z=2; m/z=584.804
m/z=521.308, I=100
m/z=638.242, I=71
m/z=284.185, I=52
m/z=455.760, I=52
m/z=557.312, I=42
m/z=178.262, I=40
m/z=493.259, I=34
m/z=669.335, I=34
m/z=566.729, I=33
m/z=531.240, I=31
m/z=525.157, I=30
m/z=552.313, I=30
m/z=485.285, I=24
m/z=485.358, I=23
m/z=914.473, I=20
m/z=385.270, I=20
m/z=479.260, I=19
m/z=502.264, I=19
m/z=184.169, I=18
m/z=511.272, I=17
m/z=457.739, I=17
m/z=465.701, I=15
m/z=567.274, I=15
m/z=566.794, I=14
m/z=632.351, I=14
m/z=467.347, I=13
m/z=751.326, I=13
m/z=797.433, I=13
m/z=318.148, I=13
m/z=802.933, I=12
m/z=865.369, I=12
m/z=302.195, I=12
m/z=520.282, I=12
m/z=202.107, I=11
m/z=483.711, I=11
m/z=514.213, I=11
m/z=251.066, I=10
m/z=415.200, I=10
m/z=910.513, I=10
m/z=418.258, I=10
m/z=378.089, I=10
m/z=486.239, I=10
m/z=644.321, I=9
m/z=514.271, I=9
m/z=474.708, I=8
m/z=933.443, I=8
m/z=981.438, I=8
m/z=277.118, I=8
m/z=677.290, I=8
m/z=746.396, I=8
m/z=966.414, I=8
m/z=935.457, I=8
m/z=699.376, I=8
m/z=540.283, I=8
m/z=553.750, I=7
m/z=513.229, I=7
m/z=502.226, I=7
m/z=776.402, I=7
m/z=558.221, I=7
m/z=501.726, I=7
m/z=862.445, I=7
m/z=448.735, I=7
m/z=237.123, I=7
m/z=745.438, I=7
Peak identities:
237.12 y2
513.23 y4
669.34 y5
797.43 y6
910.51 y7
455.76 y7(2+)
520.28 y8(2+)
502.26 b8(2+)
511.27 y8-18(2+)
914.47 b7-18
457.74 b7-18(2+)
493.26 b8-18(2+)
Proposed peptide: EELKRFEAF [0.99]
Molecular formula: C54H81N13O16
Calculated monoisotopic mass: 1167.5924 Da
Matched intensity: 21%
Backbone bonds with an ion: 7 of 8
From protein: Nesprin-2 (SYNE2, Q8WXH0)
Location: 6174-6182
Species: Homo sapiens
Neutral mass: 1167.593 Da

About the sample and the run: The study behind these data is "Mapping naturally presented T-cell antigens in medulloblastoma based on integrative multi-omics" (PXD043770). The origin of the sample is Homo sapiens. Sample details: material: brain tumor tissue; clinical group: medulloblastoma; extract: HLA class I immunoprecipitation (W6/32). Data were acquired on peptides that had not been treated with a protease. Precursors were fragmented using CID; instrument: Orbitrap Fusion Lumos.